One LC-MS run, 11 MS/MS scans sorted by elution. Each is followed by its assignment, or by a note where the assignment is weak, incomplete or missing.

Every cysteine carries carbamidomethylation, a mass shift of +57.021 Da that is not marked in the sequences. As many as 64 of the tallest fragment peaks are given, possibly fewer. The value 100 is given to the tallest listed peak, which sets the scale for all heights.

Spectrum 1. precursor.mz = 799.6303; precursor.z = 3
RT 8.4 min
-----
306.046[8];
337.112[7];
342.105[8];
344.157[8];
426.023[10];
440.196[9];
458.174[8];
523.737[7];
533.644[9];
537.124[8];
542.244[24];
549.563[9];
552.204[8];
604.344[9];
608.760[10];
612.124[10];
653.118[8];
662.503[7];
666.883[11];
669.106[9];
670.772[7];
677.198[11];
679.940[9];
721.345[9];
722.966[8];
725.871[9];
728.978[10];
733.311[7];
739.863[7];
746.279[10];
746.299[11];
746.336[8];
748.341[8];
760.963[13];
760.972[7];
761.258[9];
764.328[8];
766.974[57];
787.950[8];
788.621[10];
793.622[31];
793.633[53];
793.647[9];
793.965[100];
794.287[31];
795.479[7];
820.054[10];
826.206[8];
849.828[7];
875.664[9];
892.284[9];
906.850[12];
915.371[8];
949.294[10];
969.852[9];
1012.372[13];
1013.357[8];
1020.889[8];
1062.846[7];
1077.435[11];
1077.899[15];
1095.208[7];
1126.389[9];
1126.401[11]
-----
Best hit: ENQSEGKGS[Phospho]DS[Phospho]DSEGDNPEKK - 15%; alternatively ENQSEGKGSDS[Phospho]DS[Phospho]EGDNPEKK - 15%; alternatively ENQSEGKGS[Phospho]DSDS[Phospho]EGDNPEKK - 15%; alternatively ENQS[Phospho]EGKGSDS[Phospho]DSEGDNPEKK - 5%; alternatively another sequence or form - 50%
These differ only in where the modification sits.
Fragment assignments (first sequence):
ion	m/z
prec-NH3 3+	793.965
prec-H3PO4 3+	766.974
prec-H2O 3+	793.622
y17 2+	969.852
a3	344.157
y18 2+	1013.357

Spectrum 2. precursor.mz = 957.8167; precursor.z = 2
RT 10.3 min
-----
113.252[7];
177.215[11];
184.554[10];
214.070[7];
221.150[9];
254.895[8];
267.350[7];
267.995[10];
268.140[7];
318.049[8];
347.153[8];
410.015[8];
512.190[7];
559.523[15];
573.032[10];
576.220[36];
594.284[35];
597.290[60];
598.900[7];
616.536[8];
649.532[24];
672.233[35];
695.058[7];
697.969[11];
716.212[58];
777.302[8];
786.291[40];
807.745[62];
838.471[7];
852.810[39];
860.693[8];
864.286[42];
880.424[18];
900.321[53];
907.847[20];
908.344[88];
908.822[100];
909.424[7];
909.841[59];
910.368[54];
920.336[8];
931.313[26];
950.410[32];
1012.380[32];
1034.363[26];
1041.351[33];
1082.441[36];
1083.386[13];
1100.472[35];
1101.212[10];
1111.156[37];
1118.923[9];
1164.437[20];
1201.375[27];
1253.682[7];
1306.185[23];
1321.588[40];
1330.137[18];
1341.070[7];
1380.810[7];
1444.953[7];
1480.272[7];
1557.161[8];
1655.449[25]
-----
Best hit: S[Phospho]DVQEESEGSDT[Phospho]DDNK - 30%; alternatively SDVQEES[Phospho]EGSDT[Phospho]DDNK - 20%; alternatively S[Phospho]DVQEESEGS[Phospho]DTDDNK - 5%; alternatively another sequence or form - 45%
These differ only in where the modification sits.
Fragment assignments (first sequence):
ion	m/z
prec-H3PO4 2+	908.822
y5	672.233
b9	1041.351
y8	931.313

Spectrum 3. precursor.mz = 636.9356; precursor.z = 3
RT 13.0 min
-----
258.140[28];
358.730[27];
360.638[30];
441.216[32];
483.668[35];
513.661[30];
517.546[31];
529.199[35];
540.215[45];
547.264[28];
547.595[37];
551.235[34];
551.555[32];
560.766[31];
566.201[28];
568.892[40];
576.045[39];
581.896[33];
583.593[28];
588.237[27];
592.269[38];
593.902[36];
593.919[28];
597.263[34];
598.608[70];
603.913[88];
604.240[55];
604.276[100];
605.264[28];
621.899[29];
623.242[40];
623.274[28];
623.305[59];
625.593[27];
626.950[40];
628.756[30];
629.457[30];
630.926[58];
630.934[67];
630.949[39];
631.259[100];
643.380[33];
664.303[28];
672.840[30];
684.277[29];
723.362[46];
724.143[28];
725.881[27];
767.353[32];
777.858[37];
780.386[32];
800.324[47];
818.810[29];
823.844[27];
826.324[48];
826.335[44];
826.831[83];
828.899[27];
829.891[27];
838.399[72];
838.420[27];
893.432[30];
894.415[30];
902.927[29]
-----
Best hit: EKPETS[Phospho]TENHGDDLEK - 25%; alternatively EKPETST[Phospho]ENHGDDLEK - 20%; alternatively EKPET[Phospho]STENHGDDLEK - 10%; alternatively another sequence or form - 45%
These differ only in where the modification sits.
Fragment assignments (first sequence):
ion	m/z
prec-NH3 3+	631.259
prec-H3PO4 3+	604.276
y14 2+ M+1	826.831
prec-H2O 3+	630.926
y14 2+	826.324
y15 3+	593.919
y12-H3PO4 2+	664.303
b2	258.140

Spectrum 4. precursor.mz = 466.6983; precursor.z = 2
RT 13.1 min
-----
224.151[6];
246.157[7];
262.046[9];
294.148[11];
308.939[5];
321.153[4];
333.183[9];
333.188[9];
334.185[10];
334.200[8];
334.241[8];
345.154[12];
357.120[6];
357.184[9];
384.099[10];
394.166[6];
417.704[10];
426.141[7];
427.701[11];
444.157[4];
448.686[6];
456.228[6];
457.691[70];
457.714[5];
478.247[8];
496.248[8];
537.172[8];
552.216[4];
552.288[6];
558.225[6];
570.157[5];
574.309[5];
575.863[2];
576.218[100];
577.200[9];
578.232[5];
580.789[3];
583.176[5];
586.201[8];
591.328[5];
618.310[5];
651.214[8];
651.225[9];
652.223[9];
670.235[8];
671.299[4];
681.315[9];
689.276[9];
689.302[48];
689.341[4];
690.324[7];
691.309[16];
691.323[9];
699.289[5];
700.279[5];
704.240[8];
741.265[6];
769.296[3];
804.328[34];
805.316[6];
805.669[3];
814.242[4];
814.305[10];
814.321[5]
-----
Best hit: QDLY[Phospho]SAR - 99%
Order not shown by the fragments: A6-R7
Fragment assignments:
ion	m/z
y4	576.218
prec-H2O 2+	457.691
y5	689.302
y6	804.328
y5 2+	345.154
prec-H3PO4 2+	417.704
y3	333.188
y2	246.157
int. LY[Phospho]	357.120
b4-NH3	583.176

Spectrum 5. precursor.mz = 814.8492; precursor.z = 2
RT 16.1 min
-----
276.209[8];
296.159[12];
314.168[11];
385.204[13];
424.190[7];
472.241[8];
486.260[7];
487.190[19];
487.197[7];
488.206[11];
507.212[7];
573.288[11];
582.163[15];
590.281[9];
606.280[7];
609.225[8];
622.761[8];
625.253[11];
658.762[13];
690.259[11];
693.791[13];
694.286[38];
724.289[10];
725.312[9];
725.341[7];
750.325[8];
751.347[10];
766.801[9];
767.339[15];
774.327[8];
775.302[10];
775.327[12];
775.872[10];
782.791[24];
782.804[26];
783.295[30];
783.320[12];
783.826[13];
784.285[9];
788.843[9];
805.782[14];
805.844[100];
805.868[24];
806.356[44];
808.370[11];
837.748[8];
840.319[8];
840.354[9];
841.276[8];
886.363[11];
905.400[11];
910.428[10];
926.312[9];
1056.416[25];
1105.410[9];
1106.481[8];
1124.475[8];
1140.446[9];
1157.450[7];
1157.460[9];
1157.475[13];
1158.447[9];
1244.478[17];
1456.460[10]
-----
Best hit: ELAASTSEDTHPY[Phospho]K - 99%
Order not shown by the fragments: S7-E8, T10-H11, P12-K14
Fragment assignments:
ion	m/z
prec-H2O 2+	805.844
y8	1056.416
y10	1244.478
y12 2+	693.791
b4	385.204
b3-H2O	296.159
b3	314.168
b9-H2O	886.363
b6	573.288
y9 M+1	1158.447
y5	725.312
y9-NH3	1140.446
b5	472.241
y6	840.319
y13 2+	750.325
b11-H2O	1124.475
y9	1157.450
y3	487.197

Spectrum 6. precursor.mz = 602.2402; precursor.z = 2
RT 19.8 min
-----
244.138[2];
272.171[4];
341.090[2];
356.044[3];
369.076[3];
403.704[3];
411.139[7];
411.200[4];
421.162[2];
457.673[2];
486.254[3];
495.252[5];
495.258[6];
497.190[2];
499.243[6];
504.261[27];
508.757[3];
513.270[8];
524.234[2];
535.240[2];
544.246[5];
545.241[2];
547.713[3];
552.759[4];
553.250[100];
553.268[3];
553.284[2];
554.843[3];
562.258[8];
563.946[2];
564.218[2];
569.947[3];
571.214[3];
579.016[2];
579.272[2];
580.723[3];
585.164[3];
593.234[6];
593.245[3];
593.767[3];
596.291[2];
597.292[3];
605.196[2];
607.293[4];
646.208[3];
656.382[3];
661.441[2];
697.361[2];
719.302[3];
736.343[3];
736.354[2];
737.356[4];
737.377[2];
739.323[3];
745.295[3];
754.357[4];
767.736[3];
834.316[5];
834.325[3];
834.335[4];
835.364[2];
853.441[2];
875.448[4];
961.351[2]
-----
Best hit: SRS[Phospho]WPAS[Phospho]PR - 65%; alternatively S[Phospho]RSWPAS[Phospho]PR - 30%
These differ only in where the modification sits.
Fragment assignments (first sequence):
ion	m/z
prec-H3PO4 2+	553.250
b3	411.139
prec-H2O 2+	593.234
b4-H3PO4	499.243
y2	272.171
b7-H3PO4	834.325
b2	244.138
y3-H2O	421.162
b5-H3PO4	596.291

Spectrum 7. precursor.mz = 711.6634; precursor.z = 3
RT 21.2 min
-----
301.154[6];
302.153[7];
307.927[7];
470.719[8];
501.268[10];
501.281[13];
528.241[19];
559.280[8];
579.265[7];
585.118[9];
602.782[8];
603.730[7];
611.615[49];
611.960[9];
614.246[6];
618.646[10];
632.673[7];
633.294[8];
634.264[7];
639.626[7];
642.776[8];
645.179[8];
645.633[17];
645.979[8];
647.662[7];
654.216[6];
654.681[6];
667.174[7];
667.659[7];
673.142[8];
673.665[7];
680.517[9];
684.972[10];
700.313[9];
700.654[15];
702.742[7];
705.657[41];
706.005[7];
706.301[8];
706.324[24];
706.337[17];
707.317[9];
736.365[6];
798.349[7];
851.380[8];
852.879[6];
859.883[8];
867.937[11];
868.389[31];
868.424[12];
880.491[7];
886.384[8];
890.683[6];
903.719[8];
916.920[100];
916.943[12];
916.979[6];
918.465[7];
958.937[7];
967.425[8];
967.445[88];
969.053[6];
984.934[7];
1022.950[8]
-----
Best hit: AQTPPGPSLSGSKS[Phospho]PCPQEK - 70%; alternatively AQTPPGPSLSGS[Phospho]KSPCPQEK - 10%; alternatively AQTPPGPSLS[Phospho]GSKSPCPQEK - 10%; alternatively another sequence or form - 10%
These differ only in where the modification sits.
Fragment assignments (first sequence):
ion	m/z
y17 2+	916.920
y18 2+	967.445
y17 3+	611.615
prec-H2O 3+	705.657
y16 2+	868.389
y17-H3PO4 2+	867.937
y4	501.268
y11 2+	642.776
y16-NH3 2+	859.883
y11-NH3 2+	634.264
y18-NH3 2+	958.937
b10-H2O	918.465
b19-H2O 2+	984.934
b8	736.365
b3	301.154

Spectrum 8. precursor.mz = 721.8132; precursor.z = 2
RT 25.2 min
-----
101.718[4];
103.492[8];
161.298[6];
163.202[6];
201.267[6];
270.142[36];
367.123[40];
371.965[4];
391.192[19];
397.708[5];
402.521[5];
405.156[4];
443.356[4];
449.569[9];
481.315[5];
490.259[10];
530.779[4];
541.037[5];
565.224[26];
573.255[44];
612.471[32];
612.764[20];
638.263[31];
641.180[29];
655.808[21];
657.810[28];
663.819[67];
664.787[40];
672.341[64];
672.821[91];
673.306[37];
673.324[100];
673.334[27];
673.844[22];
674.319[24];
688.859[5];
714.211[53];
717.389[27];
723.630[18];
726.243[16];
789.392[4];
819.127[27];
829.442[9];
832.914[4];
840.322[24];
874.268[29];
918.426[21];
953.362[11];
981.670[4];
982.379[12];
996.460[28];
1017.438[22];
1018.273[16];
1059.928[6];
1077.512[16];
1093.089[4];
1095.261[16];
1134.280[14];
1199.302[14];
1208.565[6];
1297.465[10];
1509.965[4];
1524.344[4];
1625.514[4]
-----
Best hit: S[Phospho]SIDNENLVSER - 65%; alternatively SS[Phospho]IDNENLVSER - 25%
These differ only in where the modification sits.
Fragment assignments (first sequence):
ion	m/z
prec-H3PO4 2+ M+1	673.324
prec-H3PO4 2+	672.821
b3-H3PO4	270.142
y6	717.389
y3	391.192
b6	726.243
b8	953.362
y4	490.259

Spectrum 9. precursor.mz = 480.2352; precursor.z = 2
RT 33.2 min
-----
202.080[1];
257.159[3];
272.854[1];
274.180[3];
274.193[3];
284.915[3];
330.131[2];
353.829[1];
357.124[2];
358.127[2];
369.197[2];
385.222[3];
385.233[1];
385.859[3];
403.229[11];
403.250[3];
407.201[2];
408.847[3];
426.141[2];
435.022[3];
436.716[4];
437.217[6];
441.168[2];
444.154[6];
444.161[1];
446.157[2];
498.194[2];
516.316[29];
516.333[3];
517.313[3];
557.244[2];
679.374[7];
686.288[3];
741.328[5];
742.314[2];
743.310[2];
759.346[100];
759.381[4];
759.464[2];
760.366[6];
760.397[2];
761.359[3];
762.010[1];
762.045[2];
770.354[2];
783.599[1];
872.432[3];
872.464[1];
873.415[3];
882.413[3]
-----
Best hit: SLY[Phospho]IEVR - 99%
Order not shown by the fragments: V6-R7
Fragment assignments:
ion	m/z
y5	759.346
y4	516.316
y3	403.229
b3	444.154
y5-H2O	741.328
y6 2+	436.716
y2-NH3	257.159
y3-H2O	385.222
b5	686.288
y6	872.432
y5-NH3	742.314
b4	557.244
b3-H2O	426.141
int. LY[Phospho]	357.124

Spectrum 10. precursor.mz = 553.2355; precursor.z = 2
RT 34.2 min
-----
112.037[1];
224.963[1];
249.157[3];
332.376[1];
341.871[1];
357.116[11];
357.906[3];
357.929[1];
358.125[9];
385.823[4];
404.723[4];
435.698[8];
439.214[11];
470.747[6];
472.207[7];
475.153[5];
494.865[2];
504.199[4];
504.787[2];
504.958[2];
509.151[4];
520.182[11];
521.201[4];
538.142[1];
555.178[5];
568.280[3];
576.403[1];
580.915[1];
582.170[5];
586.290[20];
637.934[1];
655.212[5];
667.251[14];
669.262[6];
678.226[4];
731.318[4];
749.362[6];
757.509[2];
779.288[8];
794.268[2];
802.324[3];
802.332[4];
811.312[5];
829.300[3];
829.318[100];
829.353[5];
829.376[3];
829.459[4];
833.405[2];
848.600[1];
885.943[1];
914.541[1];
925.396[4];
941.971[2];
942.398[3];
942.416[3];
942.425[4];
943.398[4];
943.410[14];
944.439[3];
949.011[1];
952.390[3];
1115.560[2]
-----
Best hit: YIY[Phospho]FYEK - 90%
Order not shown by the fragments: Y5-K7
Fragment assignments:
ion	m/z
y5	829.318
y4	586.290
b4	667.251
b3	520.182
y3	439.214
y5-H2O	811.312
a2	249.157
y6	942.398
y4-H2O	568.280

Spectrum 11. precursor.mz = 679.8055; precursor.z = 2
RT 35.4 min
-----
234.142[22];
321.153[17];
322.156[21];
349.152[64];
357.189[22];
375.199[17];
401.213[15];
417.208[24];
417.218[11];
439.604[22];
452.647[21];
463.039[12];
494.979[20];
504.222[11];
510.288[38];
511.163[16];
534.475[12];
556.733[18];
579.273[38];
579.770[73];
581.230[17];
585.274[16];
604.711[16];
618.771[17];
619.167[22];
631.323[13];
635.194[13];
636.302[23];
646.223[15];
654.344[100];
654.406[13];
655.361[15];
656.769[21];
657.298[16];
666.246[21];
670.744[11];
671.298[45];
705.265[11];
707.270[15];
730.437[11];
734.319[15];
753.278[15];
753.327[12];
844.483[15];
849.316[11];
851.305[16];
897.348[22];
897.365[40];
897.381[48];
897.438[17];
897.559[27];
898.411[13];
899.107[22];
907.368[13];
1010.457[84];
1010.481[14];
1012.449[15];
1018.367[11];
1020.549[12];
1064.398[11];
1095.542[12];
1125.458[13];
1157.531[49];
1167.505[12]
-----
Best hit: SNFIY[Phospho]GSYLSK - 99%
Order not shown by the fragments: S1-N2, G6-S7, Y8-L9, S10-K11
Fragment assignments:
ion	m/z
y6	654.344
y8	1010.457
b3	349.152
y9	1157.531
y7	897.381
prec-NH3 2+	671.298
y9 2+	579.273
y4	510.288
y2	234.142
a3	321.153
int. NFI	375.199
b9	1125.458
b5	705.265
b7	849.316

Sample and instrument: Taxon: Homo sapiens. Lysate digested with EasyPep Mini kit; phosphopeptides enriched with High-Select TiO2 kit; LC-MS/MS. Sample conditions: strain: HEK293T; material: cell lysate; extract: TiO2 phosphopeptide enrichment. Protease for the digest: trypsin.